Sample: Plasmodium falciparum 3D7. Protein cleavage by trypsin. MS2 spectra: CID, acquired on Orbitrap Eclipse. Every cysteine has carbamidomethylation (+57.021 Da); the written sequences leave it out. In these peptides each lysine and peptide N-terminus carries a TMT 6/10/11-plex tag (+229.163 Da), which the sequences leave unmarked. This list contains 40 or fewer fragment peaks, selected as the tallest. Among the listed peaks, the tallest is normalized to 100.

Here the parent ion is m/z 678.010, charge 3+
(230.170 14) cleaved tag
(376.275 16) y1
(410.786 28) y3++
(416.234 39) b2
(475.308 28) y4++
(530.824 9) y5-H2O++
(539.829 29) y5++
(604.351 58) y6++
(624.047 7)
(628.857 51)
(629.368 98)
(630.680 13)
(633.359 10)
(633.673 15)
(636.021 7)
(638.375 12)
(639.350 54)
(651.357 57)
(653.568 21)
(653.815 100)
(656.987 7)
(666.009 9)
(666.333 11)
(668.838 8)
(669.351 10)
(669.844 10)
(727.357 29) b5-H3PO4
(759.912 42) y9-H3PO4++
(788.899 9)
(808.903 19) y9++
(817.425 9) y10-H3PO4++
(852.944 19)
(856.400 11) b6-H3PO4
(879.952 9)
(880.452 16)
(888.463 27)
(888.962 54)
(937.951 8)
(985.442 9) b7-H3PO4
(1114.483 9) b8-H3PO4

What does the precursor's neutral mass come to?
2031.008 Da, from (m/z − 1.00728) × 3.

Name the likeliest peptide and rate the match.
- ADNNT[Phospho]EEESKK 0.99

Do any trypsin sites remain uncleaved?
1 in total, after K10.

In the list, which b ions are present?
b2.

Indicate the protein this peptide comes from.
Uncharacterized protein (PF3D7_1332200, A0A5K1K8U2), residues 563 to 573.